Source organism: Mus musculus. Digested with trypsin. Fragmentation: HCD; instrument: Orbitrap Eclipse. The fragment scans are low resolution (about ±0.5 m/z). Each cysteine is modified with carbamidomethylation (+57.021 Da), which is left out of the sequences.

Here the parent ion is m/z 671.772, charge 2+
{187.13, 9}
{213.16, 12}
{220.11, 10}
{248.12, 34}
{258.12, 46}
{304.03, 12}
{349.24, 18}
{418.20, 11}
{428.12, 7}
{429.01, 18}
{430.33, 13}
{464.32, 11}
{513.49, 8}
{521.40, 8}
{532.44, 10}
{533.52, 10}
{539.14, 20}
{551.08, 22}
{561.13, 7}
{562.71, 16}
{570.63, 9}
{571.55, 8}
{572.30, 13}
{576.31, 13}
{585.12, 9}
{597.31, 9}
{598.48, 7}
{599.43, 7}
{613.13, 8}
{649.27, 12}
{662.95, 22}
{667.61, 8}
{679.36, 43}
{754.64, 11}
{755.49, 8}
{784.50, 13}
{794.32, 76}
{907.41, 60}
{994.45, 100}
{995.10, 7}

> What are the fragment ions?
{"y(8)": 994.45, "y(6)": 794.32, "y(7)": 907.41, "y(5)": 679.36, "b(2)": 248.12, "prec-H2O 2+": 662.95, "y(4)": 551.08, "b(3)": 349.24, "y(2)": 304.03, "b(4)-H2O": 418.20, "y(3)": 464.32, "a(2)": 220.11}

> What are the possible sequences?
1. SCTSLDQSCER	0.99

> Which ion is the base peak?
m/z 994.45, ion y(8), the last 8 residues (SLDQSCER), charge 1+.

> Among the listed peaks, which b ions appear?
b2 and b3.

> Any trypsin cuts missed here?
Zero missed sites.